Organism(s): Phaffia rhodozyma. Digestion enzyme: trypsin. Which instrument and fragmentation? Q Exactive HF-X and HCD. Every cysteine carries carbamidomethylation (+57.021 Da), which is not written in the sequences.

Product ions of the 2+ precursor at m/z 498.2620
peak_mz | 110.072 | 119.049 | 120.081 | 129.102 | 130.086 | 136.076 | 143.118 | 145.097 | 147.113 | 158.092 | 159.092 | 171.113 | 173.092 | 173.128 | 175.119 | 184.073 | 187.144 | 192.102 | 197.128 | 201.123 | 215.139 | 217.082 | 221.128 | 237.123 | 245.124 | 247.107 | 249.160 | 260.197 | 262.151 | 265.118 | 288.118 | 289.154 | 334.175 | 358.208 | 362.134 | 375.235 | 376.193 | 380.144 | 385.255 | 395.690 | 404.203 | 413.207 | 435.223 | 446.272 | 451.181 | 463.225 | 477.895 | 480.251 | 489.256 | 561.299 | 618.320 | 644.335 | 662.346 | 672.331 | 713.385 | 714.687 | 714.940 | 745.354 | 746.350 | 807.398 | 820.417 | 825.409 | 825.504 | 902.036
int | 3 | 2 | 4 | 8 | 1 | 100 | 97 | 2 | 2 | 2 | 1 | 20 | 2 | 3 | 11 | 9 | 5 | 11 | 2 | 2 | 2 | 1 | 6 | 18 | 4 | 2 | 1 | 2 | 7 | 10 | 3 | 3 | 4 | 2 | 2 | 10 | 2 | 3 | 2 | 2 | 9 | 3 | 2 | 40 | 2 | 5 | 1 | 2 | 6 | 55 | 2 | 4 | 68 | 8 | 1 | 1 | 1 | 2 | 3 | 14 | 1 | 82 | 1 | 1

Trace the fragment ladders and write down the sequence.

Since the precursor at m/z 498.2620 has charge 2+, its neutral mass is 994.509 Da.

Take water plus a proton (19.018) as the start and read the y series from the C-terminus:
y1 175.119: +156.101 = R
y2 262.151: +87.032 = S
y3 375.235: +113.084 = L/I
y4 446.272: +71.037 = A
y5 561.299: +115.027 = D
y6 662.346: +101.047 = T
y7 825.409: +163.063 = Y
The whole peptide (MH+) lies 170.11 above the last y ion, matching tentatively A + V, or G + L/I, order unknown

The b series goes from the N-terminus, and its starting value is a proton (1.007):
b2 171.113: +170.106 = tentatively A + V, or G + L/I, order unknown
b3 334.175: +163.062 = Y
b4 435.223: +101.048 = T

That gives <170.106>YTDALSR; these steps do not settle the rest. Mass does not tell L from I, so L stands for either.

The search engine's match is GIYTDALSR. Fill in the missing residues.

Gap 170.106 -> GI (170.106)
Whole peptide: calculated 994.508 Da, measured 994.509.

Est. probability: 99%
Ions assigned: {"175.119": "y1", "262.151": "y2", "375.235": "y3", "446.272": "y4", "561.299": "y5", "662.346": "y6", "825.409": "y7", "413.207": "y7++", "171.113": "b2", "334.175": "b3", "435.223": "b4", "158.092": "y1-NH3", "245.124": "y2-NH3", "358.208": "y3-NH3", "644.335": "y6-H2O", "807.398": "y7-H2O", "404.203": "y7-H2O++", "143.118": "a2", "489.256": "precursor-H2O++", "173.128": "internal-LS-CO", "201.123": "internal-LS", "217.082": "internal-TD", "237.123": "internal-YT-CO", "247.107": "internal-YT-H2O", "265.118": "internal-YT", "288.118": "internal-TDA", "362.134": "internal-YTD-H2O", "380.144": "internal-YTD", "451.181": "internal-YTDA", "136.076": "Y immonium"}